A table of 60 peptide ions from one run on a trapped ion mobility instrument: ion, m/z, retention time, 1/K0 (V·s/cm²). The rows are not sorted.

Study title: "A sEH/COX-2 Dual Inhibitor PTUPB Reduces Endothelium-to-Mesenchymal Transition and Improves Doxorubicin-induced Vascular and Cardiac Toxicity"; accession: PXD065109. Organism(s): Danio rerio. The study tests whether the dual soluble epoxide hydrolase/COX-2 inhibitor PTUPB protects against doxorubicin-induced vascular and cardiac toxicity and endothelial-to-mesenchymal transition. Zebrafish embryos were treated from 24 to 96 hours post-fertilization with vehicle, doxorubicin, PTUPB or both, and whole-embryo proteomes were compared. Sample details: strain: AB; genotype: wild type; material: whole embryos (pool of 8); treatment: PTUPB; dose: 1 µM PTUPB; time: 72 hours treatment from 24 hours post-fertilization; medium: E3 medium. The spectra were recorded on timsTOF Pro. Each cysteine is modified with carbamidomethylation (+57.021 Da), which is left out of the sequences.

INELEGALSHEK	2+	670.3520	30.2	0.961
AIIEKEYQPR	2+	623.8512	25.0	0.927
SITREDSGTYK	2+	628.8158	19.0	0.889
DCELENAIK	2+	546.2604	30.3	0.851
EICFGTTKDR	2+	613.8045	25.7	0.907
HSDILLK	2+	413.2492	22.8	0.766
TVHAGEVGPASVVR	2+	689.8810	27.6	0.942
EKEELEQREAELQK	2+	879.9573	23.6	1.066
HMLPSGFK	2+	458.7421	28.3	0.825
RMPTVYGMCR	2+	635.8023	30.1	0.898
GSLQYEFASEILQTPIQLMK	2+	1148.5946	68.2	1.224
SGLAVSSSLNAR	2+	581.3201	30.1	0.863
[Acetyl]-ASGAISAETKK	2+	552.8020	23.4	0.861
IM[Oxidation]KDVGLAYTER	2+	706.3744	27.7	0.986
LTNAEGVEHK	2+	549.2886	18.1	0.855
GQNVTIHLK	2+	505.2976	26.1	0.833
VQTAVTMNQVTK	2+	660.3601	27.9	0.941
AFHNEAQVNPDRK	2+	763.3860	20.0	0.978
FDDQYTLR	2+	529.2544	30.4	0.827
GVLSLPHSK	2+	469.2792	29.0	0.802
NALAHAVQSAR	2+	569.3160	23.7	0.901
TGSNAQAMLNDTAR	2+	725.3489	27.4	0.947
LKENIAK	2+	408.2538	18.4	0.734
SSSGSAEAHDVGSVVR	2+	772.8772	23.7	1.017
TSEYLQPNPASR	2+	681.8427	26.9	0.918
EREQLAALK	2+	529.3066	24.4	0.834
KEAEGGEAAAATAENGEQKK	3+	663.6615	18.8	0.939
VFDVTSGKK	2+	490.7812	23.1	0.794
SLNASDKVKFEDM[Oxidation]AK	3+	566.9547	25.8	0.822
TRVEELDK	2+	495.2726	19.9	0.787
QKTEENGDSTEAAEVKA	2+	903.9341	20.8	1.056
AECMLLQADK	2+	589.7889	31.9	0.886
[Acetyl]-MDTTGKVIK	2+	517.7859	28.4	0.829
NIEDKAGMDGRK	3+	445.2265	19.2	0.733
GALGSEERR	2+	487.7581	16.6	0.803
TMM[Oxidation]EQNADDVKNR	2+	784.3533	18.8	0.998
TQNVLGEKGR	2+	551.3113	19.9	0.833
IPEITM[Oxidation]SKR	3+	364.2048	23.9	0.684
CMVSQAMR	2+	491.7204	24.5	0.790
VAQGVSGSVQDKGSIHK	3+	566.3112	20.9	0.832
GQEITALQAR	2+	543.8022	28.0	0.845
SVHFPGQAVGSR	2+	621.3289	27.9	0.883
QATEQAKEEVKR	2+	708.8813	17.1	0.948
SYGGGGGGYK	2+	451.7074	17.3	0.743
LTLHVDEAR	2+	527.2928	27.8	0.868
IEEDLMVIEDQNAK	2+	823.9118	56.3	1.050
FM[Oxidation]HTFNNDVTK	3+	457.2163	24.7	0.718
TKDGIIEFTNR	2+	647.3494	32.2	0.904
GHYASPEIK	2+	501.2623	21.7	0.820
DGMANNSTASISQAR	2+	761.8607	24.6	0.988
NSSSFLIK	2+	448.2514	32.0	0.765
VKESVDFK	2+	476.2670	23.0	0.807
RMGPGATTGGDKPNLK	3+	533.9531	21.9	0.828
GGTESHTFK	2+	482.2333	15.3	0.795
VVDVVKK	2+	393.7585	19.5	0.719
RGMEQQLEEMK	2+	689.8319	28.5	0.945
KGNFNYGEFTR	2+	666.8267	30.5	0.934
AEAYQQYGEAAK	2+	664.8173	23.5	0.932
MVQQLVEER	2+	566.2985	29.0	0.871
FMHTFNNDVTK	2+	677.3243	28.4	0.948